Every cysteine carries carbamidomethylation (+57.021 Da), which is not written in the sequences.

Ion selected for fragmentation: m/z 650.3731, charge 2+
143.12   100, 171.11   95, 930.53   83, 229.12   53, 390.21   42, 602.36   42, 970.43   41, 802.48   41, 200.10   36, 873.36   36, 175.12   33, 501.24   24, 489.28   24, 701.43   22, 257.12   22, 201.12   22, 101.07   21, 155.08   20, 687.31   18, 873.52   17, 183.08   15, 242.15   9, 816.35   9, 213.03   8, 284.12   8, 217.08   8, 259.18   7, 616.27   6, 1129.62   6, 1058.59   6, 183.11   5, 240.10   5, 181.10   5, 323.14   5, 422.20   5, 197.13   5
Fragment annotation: 101.07: imm. Q, 143.12: a2, 171.11: b2, 175.12: y1, 183.11: internal TV-H2O, 200.10: internal AQ, 201.12: internal TV, 242.15: b3, 257.12: internal AQG, 390.21: y4, 489.28: y5, 602.36: y6, 701.43: y7, 802.48: y8, 873.52: y9, 930.53: y10, 1058.59: y11, 1129.62: y12
Suggested sequence: AVAQGATVLVGGTR
Posterior probability: 99%
Elemental formula: C55H98N18O18
Calculated monoisotopic mass: 1298.7306 Da
Mass error: +0.8 ppm
Bonds covered: 10 of 13
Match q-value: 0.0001
Measured neutral mass: 1298.732 Da
Likely interfering peptide: IDTPGEADYYR, 2+, precursor 650.30. Ions: 229.12: b2, 501.24: y3, 616.27: y4, 687.31: y5, 970.43: y8

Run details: Organism of origin: Microbacterium sp. LEw-1055. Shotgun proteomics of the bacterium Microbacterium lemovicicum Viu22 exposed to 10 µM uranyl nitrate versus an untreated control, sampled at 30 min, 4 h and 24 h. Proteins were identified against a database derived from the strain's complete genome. Experimental condition: strain: Viu22. Enzymatic digestion was performed using trypsin. What were the spectra measured on? Q Exactive HF.